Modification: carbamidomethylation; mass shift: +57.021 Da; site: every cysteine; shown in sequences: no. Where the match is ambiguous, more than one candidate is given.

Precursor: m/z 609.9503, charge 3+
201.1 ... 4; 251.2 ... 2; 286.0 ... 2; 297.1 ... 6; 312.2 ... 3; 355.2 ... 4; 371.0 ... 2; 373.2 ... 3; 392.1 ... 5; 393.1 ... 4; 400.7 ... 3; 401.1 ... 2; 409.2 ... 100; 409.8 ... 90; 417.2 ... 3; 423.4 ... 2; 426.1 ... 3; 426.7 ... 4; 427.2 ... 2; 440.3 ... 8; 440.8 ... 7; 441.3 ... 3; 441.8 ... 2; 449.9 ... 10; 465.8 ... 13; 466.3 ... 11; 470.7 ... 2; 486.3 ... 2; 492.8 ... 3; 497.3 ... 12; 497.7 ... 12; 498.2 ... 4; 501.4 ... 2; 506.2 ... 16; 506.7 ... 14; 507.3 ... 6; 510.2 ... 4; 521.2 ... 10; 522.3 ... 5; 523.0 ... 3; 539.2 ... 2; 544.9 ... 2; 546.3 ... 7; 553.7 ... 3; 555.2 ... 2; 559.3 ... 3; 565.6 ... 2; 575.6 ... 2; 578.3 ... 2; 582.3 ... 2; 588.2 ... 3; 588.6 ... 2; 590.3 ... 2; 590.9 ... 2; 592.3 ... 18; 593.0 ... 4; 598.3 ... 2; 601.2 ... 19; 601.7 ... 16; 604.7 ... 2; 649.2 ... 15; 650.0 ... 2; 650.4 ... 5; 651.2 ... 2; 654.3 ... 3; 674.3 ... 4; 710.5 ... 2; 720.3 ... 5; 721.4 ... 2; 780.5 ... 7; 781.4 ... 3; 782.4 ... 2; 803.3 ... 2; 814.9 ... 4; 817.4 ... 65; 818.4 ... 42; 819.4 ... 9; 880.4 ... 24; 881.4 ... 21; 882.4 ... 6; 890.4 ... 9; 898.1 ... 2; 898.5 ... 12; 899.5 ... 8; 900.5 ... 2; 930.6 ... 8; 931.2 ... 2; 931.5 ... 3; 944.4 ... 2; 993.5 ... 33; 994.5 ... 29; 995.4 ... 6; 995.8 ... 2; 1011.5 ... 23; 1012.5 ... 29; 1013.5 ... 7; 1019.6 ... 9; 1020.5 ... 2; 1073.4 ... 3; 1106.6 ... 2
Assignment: EATSCHLVIPAQECGR (prob. 90%)
Molecular formula: C74H122N24O26S2 | Precursor error: -6.2 ppm | Share of listed intensity explained: 44% | Organism: Prymnesium parvum | Measured neutral mass: 1826.829 Da | Stretches of unproven order: E1-A2, T3-V8, P10-A11, C14-R16
Assigned peaks:
m/z 409.2: y_7++
m/z 817.4: y_7
m/z 818.4: y_7 M+1
m/z 993.5: b_9-H2O
m/z 880.4: b_8-H2O
m/z 1011.5: b_9
m/z 506.2: b_9++ or y_9-H2O++
m/z 649.2: y_5
m/z 465.8: y_8++
m/z 497.3: b_9-H2O++
m/z 898.5: b_8
m/z 449.9: b_8++
m/z 521.2: y_4
m/z 930.6: y_8
m/z 899.5: b_8 M+1
m/z 392.1: y_3
m/z 201.1: b_2
m/z 654.3: b_12++
m/z 590.3: b_11++

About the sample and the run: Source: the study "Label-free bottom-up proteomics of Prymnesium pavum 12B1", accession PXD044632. The sample analysed here came from Prymnesium parvum. Conditions of this sample: strain: 12B1; material: lyophilized cell pellet; extract: tryptic peptides (urea/SDS lysate). Digestion protease: trypsin. Instrument = Orbitrap Fusion; fragmentation = CID. Low-resolution MS/MS; allow 0.5 m/z on fragment masses.